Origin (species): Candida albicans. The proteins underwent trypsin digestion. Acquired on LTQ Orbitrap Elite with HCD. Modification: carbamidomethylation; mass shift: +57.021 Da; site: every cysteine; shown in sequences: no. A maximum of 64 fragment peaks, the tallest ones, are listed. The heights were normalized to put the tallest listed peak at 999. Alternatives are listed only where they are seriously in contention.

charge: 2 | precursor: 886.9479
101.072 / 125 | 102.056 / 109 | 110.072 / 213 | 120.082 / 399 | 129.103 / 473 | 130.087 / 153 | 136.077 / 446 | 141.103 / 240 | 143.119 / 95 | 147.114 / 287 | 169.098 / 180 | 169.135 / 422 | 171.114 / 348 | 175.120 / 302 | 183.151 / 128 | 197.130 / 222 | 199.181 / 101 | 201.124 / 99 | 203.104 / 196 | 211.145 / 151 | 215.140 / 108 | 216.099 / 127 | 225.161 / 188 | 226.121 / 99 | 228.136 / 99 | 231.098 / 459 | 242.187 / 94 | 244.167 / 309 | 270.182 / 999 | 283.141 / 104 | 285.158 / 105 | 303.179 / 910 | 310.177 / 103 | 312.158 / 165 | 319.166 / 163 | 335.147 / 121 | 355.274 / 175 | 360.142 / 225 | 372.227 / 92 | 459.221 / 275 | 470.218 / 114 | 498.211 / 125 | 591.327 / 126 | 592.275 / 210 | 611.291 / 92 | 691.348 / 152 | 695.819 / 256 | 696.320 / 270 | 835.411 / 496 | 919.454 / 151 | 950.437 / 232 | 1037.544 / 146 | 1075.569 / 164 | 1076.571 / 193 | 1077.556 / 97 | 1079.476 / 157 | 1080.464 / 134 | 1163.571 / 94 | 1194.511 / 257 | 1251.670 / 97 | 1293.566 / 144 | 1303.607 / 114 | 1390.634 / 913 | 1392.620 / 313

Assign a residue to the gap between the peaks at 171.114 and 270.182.
The residue matching the gap of 99.068 is valine (V), residue mass 99.068.

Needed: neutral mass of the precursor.
In daltons, 1771.881, from (m/z − 1.00728) × 2.

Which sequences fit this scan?
LGVIPVDEN[+0.9840]GNFVDQR
Estimated probability: 99%
Other candidates: none in contention

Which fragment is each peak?
175.120 [y1], 303.179 [y2], 835.411 [y7], 950.437 [y8], 1079.476 [y9], 1194.511 [y10], 1293.566 [y11], 1390.634 [y12], 695.819 [y12^2], 171.114 [b2], 270.182 [b3], 143.119 [a2], 242.187 [a3], 312.158 [internal PVD], 101.072 [imm Q], 102.056 [imm E], 120.082 [imm F], 696.320 [y12^2 M+1]

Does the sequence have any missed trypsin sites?
Zero missed sites.